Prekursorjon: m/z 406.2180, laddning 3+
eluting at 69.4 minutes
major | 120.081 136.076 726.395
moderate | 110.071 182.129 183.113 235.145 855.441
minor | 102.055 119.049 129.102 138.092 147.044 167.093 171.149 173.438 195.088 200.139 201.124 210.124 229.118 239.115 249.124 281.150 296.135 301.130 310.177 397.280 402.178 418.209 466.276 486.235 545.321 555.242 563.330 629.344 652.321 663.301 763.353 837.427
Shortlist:
- YVVEPYRKY 0.99
Monoisotopic mass: 1215.6288 Da
Intensity explained: 53%
Backbone bonds with an ion: 5 of 8
Protein: Serine/threonine-protein kinase mTOR (MTOR, P42345)
Fragment annotation:
| m/z | ion |
|---|---|
| 102.055 | immonium E |
| 136.076 | immonium Y |
| 201.124 | internal-VE-CO |
| 229.118 | internal-VE |
| 235.145 | a2 |
| 310.177 | y2 |
| 466.276 | y3 |
| 545.321 | internal-PYRK |
| 629.344 | y4 |
| 726.395 | y5 |
| 837.427 | y6-H2O |
| 855.441 | y6 |

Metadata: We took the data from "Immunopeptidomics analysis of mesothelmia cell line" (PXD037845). This one is from Homo sapiens. The analysis was done without digesting the sample with a protease. The data come from Orbitrap Fusion.